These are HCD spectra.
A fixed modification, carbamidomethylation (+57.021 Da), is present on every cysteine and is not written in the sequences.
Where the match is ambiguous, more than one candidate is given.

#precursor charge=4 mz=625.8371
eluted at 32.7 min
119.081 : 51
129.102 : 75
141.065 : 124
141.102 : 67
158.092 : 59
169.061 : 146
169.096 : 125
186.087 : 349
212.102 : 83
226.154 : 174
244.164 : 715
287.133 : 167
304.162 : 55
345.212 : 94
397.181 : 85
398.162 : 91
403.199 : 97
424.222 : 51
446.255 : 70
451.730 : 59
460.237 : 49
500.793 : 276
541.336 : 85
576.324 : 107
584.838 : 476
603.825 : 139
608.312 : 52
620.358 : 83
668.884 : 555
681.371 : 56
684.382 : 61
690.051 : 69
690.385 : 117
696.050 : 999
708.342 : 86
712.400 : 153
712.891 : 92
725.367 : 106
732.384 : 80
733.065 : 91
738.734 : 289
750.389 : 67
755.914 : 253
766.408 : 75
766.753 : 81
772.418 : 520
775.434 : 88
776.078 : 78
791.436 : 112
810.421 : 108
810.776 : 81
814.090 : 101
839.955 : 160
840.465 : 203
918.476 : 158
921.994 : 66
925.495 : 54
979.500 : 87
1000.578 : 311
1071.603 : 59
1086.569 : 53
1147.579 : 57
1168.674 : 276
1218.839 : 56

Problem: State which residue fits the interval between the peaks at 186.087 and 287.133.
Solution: The gap is 101.046, which matches threonine (T), residue mass 101.048.

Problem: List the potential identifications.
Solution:
#1 ANTQPRGPPASSPAPAPKFSPVTPK, 99%

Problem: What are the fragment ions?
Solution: y2 (244.16) | y3 (345.21) | y5 (541.34) | y7 (775.43) | y9 (1000.58) | y9^2 (500.79) | y10 (1071.60) | y11 (1168.67) | y11^2 (584.84) | y12^2 (620.36) | y13^2 (668.88) | y13^3 (446.26) | y14^2 (712.40) | y15^2 (755.91) | y16^2 (791.44) | y17^2 (839.96) | y21^3 (696.05) | y22^3 (738.73) | y23^3 (772.42) | y24^3 (810.42) | b2 (186.09) | b3 (287.13) | b7 (725.37) | b9^2 (460.24) | y1-18 (129.10) | y2-18 (226.15) | y11-17^2 (576.32) | b2-17 (169.06) | b4-18 (397.18) | b4-17 (398.16) | b7-17 (708.34) | b8-17^2 (403.20) | b9-17^2 (451.73) | a2 (158.09) | PA-28 internal (141.10) | PA internal (169.10)

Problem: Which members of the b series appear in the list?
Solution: b2, b3, b7 and b9.